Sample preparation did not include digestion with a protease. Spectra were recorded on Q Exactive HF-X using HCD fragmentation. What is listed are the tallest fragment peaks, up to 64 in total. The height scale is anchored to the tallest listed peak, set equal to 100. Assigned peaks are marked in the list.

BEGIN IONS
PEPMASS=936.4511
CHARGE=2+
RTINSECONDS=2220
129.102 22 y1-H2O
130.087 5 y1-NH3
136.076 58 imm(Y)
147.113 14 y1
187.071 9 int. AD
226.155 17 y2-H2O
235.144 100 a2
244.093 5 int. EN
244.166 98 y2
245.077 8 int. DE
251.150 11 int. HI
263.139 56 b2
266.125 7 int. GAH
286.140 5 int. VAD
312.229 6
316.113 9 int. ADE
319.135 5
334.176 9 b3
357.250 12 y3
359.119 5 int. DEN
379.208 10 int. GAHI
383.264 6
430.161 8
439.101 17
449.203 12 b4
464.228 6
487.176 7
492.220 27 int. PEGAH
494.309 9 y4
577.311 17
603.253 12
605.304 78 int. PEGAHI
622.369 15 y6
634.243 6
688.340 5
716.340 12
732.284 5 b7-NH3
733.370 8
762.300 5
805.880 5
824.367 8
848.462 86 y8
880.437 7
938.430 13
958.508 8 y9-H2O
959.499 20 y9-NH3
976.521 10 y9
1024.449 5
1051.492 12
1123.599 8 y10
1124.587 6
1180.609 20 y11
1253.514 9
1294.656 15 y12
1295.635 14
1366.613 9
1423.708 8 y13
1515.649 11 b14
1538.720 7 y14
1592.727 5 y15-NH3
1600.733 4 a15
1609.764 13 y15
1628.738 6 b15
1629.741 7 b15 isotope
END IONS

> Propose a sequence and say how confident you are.
* YVADENGFQPEGAHIPK (confidence 0.99)